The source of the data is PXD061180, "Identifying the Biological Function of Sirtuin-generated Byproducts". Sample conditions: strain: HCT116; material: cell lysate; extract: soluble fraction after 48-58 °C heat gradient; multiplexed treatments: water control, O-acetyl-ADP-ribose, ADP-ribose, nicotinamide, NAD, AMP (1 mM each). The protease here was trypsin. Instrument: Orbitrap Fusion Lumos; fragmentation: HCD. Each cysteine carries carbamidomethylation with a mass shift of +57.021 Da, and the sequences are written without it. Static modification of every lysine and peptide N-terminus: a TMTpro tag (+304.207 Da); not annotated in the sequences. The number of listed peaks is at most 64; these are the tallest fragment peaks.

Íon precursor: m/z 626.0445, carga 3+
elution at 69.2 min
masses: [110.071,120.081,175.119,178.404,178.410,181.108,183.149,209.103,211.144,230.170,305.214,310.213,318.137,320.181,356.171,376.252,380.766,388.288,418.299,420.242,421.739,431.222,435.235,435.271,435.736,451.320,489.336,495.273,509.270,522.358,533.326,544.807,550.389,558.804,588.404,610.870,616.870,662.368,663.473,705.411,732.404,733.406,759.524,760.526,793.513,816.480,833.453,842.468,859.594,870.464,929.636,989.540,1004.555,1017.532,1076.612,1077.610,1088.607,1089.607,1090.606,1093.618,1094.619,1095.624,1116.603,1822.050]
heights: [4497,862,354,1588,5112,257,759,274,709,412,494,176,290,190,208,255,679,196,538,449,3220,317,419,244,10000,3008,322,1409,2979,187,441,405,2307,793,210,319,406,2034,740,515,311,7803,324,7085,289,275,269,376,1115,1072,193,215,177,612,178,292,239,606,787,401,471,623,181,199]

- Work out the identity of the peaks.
  451.320 is y1; 550.389 is y2; 663.473 is y3; 760.526 is y4; 380.766 is y4 2+; 859.594 is y5; 420.242 is b1; 533.326 is b2; 662.368 is b3; 733.406 is b4; 870.464 is b5; 435.736 is b5 2+; 1017.532 is b6; 509.270 is b6 2+; 1116.603 is b7; 558.804 is b7 2+; 705.411 is a4; 842.468 is a5; 989.540 is a6; 1088.607 is a7; 181.108 is internal-AH-CO; 183.149 is internal-PL-CO; 209.103 is internal-AH; 211.144 is internal-PL; 310.213 is internal-VPL; 356.171 is internal-AHF; 110.071 is imm. H; 120.081 is imm. F; 305.214 is intact tag

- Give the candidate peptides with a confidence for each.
  - DLEAHFVPLVK, very high

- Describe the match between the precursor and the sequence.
  Error in ppm: +0.1 (calculated m/z 626.0444).